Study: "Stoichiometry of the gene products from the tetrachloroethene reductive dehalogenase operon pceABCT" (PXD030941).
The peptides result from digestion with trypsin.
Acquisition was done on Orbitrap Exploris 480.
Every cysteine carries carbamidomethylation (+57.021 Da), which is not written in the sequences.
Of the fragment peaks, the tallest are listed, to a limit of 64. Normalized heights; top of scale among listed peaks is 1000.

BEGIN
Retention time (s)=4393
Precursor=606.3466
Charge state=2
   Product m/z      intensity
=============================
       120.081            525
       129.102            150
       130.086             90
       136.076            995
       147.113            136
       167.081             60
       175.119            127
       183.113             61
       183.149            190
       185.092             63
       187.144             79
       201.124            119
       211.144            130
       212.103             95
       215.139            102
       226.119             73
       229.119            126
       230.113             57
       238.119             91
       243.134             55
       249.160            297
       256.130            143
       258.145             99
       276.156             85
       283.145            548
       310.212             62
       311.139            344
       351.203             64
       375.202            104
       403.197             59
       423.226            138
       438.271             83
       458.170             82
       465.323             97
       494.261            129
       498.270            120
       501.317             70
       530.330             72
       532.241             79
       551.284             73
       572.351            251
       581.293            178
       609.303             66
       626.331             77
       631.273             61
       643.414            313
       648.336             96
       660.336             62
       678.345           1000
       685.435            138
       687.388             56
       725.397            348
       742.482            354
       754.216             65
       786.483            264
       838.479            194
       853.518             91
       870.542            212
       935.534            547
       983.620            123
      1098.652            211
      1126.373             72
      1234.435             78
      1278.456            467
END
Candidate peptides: {"YIPLVQFFGK": "very strong, 99%"}
Chemical formula: C62H90N12O13
Theoretical neutral mass: 1210.6750 Da
Precursor mass error: +3.0 ppm
Matched intensity: 34%
Observed mass: 1210.679 Da
Order taken from the database: Y1-I2, F8-G9
Fragment assignments: y1+ = 147.11 | y3+ = 351.20 | y4+ = 498.27 | y5+ = 626.33 | y6+ = 725.40 | y7+ = 838.48 | y8+ = 935.53 | y1-H2O+ = 129.10 | y1-NH3+ = 130.09 | y5-NH3+ = 609.30 | a2+ = 249.16 | internal-PLV = 310.21 | internal-VQF = 375.20 | internal-PLVQ = 438.27 | imm(F) = 120.08 | imm(Y) = 136.08